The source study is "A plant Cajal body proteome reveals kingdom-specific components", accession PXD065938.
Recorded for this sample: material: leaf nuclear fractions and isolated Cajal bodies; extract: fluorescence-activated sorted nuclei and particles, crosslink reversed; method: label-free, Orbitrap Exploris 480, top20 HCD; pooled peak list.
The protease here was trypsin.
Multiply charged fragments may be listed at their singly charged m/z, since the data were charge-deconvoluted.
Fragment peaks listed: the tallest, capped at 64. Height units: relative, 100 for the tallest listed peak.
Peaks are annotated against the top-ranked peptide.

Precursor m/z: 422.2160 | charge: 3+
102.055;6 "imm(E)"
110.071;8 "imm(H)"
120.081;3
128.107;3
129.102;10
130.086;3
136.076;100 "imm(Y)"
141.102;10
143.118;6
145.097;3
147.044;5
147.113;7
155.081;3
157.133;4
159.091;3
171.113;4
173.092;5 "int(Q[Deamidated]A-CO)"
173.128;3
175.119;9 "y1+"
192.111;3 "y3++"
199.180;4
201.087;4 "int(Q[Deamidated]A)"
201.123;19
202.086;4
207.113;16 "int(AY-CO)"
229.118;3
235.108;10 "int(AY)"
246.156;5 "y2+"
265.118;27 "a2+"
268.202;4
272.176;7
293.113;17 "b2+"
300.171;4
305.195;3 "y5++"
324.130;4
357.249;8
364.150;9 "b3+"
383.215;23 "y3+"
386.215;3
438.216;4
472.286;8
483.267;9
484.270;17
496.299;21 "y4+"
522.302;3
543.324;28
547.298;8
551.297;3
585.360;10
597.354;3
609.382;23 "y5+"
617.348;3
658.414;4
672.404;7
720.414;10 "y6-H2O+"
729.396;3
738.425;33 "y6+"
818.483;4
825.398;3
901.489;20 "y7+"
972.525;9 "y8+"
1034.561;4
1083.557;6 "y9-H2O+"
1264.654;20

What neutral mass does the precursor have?
The neutral mass is 1263.626 Da, from (m/z − 1.00728) × 3.

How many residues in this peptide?
10 residues long.

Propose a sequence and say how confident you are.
{"YQ[Deamidated]AYELIHAR": 0.98}

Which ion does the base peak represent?
The ion observed at m/z 136.076 is imm(Y). It represents the immonium ion of tyrosine.

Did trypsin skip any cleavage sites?
Missed cleavages: none.

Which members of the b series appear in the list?
b2 and b3.

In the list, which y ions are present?
y1, y2, y3, y4, y5, y6, y7 and y8.